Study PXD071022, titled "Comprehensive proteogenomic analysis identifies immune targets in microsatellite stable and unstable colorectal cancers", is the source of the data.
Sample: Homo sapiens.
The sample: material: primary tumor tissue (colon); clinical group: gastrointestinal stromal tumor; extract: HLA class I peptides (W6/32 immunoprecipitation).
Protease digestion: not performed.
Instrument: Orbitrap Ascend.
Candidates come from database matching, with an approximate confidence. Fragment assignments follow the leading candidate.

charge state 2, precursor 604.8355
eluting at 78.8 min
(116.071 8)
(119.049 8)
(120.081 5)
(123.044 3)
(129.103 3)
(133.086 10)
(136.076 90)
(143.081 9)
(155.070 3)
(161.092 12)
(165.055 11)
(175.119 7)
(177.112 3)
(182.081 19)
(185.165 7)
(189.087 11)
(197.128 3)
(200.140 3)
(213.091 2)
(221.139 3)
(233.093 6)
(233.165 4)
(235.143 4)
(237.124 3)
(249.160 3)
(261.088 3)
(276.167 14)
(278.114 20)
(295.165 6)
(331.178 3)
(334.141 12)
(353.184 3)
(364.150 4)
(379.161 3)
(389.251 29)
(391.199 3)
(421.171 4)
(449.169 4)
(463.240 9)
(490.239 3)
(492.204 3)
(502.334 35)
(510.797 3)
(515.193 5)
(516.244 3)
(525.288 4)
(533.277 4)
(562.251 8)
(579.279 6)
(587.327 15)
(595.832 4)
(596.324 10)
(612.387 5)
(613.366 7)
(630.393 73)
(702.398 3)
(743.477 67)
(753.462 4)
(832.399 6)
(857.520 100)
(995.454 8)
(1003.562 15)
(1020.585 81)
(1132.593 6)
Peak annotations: y1 +R 175.12; y2 +T 276.17; y3 +L 389.25; y4 +I 502.33; y5 +Q 630.39; y6 +L 743.48; y7 +N 857.52; y8 +Y 1020.59; y8^2 510.80; b2 +ST 189.09; b5 +YNL 579.28; y5-H2O 612.39; y5-NH3 613.37; y8-NH3 1003.56; b3-H2O 334.14; b4-NH3 449.17; b5-NH3 562.25; a2 161.09; prec-H2O^2 595.83; prec-NH3^2 596.32; int YN 278.11; int TYN 379.16; int YNL 391.20; immonium Y 136.08
Best hit: STYNLQILTR [secure, 99%]
Modifications: none
Formula: C53H89N15O17
Share of listed intensity explained: 74%
Bonds covered: 8 of 9
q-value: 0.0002
Source protein: E3 ubiquitin-protein ligase HECTD1 (HECTD1, Q9ULT8)
Organism: Homo sapiens